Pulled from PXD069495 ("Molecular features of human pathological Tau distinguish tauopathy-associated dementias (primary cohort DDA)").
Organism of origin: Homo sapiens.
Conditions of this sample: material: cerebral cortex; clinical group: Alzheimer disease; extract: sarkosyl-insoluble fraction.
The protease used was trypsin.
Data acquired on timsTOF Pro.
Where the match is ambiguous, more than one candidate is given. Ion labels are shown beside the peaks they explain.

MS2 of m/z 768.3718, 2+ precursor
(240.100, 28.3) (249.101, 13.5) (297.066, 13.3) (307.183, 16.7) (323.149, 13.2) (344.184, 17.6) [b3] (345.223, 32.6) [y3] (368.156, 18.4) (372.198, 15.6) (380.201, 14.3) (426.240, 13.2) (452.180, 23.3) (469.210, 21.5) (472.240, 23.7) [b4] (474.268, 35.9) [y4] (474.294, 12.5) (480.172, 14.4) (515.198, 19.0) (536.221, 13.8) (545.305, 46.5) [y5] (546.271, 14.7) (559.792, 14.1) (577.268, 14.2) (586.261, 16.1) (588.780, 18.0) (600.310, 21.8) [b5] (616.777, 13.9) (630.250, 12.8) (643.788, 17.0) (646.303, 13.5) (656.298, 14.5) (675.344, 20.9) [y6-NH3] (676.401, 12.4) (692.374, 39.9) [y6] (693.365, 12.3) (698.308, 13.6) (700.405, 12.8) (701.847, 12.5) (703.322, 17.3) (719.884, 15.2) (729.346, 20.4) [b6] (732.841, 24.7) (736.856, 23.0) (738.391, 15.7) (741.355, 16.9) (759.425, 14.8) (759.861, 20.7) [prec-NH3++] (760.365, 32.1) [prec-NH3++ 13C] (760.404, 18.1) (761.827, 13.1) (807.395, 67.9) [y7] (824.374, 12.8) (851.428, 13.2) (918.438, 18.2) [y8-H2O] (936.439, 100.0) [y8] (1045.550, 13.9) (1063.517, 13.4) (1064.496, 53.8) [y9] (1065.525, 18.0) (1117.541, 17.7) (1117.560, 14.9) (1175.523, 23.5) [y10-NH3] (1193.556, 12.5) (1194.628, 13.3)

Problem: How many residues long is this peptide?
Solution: Residue count: 13.

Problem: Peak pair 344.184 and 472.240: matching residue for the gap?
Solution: The gap is 128.056, which matches glutamine (Q), residue mass 128.059.

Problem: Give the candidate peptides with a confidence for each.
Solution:
1) TLEQQEN[+0.9840]FAEVAR (confidence 0.99)

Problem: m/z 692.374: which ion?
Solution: mz=692.374; ion=y6; description=the last 6 residues (FAEVAR), charge 1+